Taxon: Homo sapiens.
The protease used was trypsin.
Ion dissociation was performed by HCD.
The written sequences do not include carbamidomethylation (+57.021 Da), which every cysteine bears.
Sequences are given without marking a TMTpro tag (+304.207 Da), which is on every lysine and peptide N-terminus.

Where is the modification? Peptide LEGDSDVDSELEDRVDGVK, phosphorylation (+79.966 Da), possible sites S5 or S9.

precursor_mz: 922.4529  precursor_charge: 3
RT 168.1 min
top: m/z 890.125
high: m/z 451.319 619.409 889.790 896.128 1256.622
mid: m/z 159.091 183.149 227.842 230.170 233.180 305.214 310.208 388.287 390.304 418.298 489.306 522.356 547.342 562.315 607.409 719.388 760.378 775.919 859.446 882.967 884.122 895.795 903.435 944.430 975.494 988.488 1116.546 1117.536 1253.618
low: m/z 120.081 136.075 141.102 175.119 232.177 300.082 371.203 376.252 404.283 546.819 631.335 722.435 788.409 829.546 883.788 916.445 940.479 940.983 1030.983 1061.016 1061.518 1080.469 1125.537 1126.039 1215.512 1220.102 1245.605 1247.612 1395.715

y11^2 at 775.919, y13^2 at 882.967 and y14^2 at 940.479 can be matched with the modification on S5, but not with it on S9. The modification lies on S5, hence LEGDS(ph)DVDSELEDRVDGVK.

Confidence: almost certain, 99%
Identified fragments:
cleaved tag: 305.214
internal DRV: 371.203
a1: 390.304
b1: 418.298
y1: 451.319
y6^2: 489.306
y7^2: 546.819
b2: 547.342
y3: 607.409
b4: 719.388
y4: 722.435
y11^2: 775.919
b5-98: 788.409
y13^2: 882.967
precursor-98^3: 889.790
precursor-98^3 13C: 890.125
b6-98: 903.435
precursor-18^3: 916.445
y14^2: 940.479
y14^2 13C: 940.983
b16-98^2: 1030.983
y17-98^2: 1061.016
y17-98^2 13C: 1061.518
b8-98: 1117.536
y18-98^2: 1125.537
y18-98^2 13C: 1126.039
b8: 1215.512